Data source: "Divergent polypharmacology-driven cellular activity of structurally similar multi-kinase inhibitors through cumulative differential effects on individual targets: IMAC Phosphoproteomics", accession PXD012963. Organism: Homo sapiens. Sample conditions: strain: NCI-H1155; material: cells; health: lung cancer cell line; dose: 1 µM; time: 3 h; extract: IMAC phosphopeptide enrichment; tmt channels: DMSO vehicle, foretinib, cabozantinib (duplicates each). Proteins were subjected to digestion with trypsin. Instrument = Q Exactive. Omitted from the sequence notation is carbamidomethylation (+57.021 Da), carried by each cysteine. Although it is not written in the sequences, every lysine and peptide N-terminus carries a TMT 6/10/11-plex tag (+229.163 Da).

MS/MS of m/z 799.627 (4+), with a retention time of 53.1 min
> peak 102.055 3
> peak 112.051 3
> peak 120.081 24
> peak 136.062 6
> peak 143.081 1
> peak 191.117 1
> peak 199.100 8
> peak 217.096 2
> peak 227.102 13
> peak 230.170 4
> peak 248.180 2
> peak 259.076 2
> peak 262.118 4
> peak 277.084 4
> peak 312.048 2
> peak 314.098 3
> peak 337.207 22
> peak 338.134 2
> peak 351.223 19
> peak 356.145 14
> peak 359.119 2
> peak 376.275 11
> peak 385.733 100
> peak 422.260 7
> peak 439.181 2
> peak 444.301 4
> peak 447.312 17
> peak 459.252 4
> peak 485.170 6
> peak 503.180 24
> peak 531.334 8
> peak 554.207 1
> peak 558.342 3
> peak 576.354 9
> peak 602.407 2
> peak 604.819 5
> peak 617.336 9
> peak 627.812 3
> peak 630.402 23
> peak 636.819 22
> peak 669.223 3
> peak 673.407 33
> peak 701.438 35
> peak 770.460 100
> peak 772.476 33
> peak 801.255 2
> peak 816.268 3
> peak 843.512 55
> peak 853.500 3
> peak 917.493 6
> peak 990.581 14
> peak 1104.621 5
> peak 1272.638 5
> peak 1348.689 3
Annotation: b2 at 444.30; b3 at 531.33; b4 at 630.40; b5 at 701.44; b6 at 772.48; b7 at 843.51; b8 at 990.58; b9 at 1104.62; b11 at 1348.69; a4 at 602.41; internal EPE-H2O at 338.13; internal EPE at 356.15; internal NED at 359.12; internal EAK at 558.34; immonium E at 102.06; immonium F at 120.08; whole tag at 230.17
Top hit: TLSVAAAFNEDEDSEPEEMPPEAKM
Chance of being right: 90%
Molecular formula: C131[13C]8H217N29[15N]2O50S2 | Share of listed intensity explained: 33% | Cleavages seen: 9 of 24 | Protein: PEST proteolytic signal-containing nuclear protein (PCNP, Q8WW12) | Position in protein: 106-130 | Species: Homo sapiens | Order not fixed by the main ion series: T1-L2, E10-D11, E12-M25